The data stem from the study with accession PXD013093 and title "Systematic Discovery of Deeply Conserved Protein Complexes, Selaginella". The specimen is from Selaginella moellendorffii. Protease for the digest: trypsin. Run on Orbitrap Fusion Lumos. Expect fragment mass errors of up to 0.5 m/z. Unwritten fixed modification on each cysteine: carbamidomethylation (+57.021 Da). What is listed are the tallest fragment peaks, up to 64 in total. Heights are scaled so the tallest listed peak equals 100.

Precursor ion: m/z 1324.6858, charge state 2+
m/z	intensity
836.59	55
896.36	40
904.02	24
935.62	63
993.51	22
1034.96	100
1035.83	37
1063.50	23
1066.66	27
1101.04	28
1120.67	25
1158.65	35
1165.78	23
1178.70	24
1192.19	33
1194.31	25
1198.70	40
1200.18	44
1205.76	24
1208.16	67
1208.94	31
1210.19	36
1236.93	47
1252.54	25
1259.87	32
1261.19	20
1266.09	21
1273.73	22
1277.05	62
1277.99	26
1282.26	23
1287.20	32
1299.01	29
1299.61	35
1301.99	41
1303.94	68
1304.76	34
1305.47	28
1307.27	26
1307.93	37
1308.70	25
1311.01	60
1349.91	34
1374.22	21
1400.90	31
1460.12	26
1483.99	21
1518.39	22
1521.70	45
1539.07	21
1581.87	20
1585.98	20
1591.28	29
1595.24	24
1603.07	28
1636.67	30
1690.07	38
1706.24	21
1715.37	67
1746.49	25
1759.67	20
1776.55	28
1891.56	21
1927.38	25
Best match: AYPLADAQLTNTILEVVNQAANYR (confidence 90%)
Precursor error: -1.3 ppm; Backbone bonds with an ion: 8 of 23; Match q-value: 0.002; From protein: Ribosomal protein eL8/eL30/eS12/Gadd45 domain-containing protein (SELMODRAFT_159569, D8SZ02); Location: 9-32; Organism: Selaginella moellendorffii; Order not shown by the fragments: A1-L9, T10-N11, L14-E15, Q19-R24
Peak identities: 836.59 = y7 | 935.62 = y8 | 1034.96 = y9 | 1035.83 = y9 iso1 | 1158.65 = b11 | 1259.87 = b12 | 1277.05 = y11 | 1277.99 = y11 iso1 | 1706.24 = y15 | 1927.38 = b18